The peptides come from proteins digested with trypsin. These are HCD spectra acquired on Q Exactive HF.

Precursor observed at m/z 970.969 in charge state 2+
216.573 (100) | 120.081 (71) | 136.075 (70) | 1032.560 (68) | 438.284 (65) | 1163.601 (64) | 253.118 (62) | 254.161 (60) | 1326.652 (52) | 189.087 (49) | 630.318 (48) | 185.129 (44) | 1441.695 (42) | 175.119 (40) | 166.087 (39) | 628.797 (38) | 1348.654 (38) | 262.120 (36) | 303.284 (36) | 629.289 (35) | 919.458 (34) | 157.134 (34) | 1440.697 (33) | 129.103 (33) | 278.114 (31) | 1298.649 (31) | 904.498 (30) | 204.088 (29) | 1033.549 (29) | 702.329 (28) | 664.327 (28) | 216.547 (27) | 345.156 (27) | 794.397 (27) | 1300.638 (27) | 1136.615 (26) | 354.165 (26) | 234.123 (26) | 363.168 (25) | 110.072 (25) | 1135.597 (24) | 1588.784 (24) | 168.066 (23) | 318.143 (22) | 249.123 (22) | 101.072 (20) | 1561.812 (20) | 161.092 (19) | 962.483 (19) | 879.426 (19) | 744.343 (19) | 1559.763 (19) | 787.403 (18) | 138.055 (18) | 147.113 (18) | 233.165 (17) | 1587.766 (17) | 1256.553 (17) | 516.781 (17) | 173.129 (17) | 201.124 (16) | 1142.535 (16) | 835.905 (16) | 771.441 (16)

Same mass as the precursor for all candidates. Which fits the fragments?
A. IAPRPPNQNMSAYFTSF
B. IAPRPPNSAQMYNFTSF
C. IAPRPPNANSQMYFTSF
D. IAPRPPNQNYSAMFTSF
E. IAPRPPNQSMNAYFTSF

Select B (IAPRPPNSAQMYNFTSF). The matched b and y ions number 8 for A, 13 for B, 8 for C, 8 for D and 8 for E.

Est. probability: 99%
What each peak is: 166.087 is y1, 253.118 is y2, 354.165 is y3, 185.129 is b2, 438.284 is b4, 904.498 is b9, 1032.560 is b10, 516.781 is b10++, 1163.601 is b11, 1326.652 is b12, 1440.697 is b13, 1587.766 is b14, 794.397 is b14++, 835.905 is b15-H2O++, 879.426 is b16-H2O++, 157.134 is a2, 1135.597 is a11, 345.156 is internal-NFT-H2O, 363.168 is internal-NFT, 101.072 is Imm-Q, 120.081 is Imm-F, 136.075 is Imm-Y, 1441.695 is b13 13C